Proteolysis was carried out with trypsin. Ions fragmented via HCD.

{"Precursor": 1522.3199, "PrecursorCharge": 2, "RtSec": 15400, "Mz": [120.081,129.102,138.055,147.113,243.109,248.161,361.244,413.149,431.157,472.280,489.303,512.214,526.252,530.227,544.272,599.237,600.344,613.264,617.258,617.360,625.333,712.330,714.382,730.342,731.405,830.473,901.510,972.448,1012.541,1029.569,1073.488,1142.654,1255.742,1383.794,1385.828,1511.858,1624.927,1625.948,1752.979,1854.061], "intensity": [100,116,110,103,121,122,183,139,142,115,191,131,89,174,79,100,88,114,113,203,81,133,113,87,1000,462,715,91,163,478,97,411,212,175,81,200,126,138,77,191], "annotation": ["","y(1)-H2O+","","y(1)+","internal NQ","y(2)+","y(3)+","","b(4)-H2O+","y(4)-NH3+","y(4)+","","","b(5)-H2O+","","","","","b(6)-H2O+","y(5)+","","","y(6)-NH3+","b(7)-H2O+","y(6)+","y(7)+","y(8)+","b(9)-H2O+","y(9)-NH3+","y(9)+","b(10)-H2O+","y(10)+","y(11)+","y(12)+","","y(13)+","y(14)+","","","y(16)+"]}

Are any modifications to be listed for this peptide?
Nope.

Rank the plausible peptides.
#1 ETMSVSLNQTVTQLQQLLQAVNQQLTK - 0.99